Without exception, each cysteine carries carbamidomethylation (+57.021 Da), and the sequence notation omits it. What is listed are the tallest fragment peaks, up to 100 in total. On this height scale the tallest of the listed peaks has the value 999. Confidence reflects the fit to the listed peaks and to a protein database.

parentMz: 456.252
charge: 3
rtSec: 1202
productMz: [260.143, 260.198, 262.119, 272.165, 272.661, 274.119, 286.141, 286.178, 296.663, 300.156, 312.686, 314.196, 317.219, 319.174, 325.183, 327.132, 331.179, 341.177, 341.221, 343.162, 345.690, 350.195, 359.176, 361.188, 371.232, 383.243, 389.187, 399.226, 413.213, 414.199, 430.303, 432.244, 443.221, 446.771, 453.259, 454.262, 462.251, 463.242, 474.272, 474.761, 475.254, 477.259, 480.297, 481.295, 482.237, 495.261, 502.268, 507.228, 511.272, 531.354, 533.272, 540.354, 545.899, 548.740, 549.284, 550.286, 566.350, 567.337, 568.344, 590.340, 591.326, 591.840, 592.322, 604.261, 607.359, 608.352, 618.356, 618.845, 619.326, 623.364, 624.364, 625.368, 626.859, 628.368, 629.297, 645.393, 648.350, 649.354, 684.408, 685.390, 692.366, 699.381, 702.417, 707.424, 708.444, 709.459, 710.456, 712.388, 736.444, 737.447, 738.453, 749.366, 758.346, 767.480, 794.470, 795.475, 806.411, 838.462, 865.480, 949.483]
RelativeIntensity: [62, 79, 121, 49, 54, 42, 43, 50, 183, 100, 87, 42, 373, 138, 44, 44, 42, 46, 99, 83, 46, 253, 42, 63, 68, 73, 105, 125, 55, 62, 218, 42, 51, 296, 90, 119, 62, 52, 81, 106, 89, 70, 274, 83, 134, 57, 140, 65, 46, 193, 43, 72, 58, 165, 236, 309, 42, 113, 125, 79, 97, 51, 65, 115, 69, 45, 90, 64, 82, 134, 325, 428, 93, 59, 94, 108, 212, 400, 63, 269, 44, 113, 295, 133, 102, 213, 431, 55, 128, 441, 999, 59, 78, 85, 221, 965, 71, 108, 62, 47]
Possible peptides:
  MKEIYGNTLGLK (confident, 99%)
PTMs: none; Calculated mass: 1365.7326 Da; Cleavages seen: 10 of 11; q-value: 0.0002; Protein: GTPase HflX (hflX, Q1DCL0); Organism: Myxococcus xanthus; Neutral mass: 1365.734 Da; Residues whose order the peaks leave open: L11-K12
Fragment ions: y2+ = 260.20, y3+ = 317.22, y4+ = 430.30, y5+ = 531.35, y6+ = 645.39, y7+ = 702.42, y8+ = 865.48, y11++ = 618.36, b2+ = 260.14, b3+ = 389.19, b4+ = 502.27, y6-NH3+ = 628.37, y6-H2O++ = 314.20, y7-H2O+ = 684.41, y7-NH3+ = 685.39, a3+ = 361.19

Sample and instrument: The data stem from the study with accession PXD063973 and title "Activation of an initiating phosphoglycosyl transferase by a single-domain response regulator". This sample is of Myxococcus xanthus DK 1622 origin. Sample conditions: strain: DK1622 background; material: cells. Digest: trypsin. MS instrument: Orbitrap Exploris 480 | fragmentation: HCD.